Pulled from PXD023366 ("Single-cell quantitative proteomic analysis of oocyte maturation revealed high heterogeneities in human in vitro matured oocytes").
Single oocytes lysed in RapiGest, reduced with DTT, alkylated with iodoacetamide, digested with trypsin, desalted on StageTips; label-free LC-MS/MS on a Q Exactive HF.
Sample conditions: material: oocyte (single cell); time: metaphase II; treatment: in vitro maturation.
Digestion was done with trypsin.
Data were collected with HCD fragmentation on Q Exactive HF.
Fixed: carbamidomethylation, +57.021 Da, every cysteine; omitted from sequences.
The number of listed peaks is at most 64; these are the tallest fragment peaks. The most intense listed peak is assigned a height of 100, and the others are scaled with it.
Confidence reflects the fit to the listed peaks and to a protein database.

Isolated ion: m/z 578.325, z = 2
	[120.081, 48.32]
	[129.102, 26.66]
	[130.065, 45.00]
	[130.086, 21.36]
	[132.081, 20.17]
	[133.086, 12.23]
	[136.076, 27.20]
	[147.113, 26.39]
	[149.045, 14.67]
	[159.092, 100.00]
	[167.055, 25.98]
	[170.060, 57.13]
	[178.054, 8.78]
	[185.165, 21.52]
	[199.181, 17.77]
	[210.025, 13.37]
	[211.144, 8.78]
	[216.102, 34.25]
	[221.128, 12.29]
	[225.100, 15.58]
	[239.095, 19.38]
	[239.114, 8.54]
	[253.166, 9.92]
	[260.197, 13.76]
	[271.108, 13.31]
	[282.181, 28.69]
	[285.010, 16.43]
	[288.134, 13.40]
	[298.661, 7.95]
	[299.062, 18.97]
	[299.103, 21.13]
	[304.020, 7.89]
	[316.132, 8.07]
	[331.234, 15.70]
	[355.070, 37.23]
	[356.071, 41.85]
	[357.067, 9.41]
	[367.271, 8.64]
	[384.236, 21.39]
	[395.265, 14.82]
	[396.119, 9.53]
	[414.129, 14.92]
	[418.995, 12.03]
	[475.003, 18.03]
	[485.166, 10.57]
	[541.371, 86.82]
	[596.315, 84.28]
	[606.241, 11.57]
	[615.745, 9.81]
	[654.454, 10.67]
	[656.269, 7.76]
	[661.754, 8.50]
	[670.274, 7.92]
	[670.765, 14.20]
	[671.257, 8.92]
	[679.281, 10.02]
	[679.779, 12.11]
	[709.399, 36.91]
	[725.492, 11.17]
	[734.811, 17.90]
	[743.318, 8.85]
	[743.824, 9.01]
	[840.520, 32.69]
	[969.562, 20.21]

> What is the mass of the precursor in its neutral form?
The value is 1154.635 Da, the product of (m/z − 1.00728) and 2.

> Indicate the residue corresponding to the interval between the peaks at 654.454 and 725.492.
The spacing of 71.038 matches alanine (A), whose residue mass is 71.037.

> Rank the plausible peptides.
WEDAIPLALK (confident)

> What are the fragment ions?
m/z 129.102: y1-18
m/z 130.086: y1-17
m/z 147.113: y1
m/z 159.092: immonium W
m/z 260.197: y2
m/z 282.181: internal AIP
m/z 288.134: a2
m/z 316.132: b2
m/z 331.234: y3
m/z 395.265: internal AIPL
m/z 541.371: y5
m/z 654.454: y6
m/z 725.492: y7
m/z 840.520: y8
m/z 969.562: y9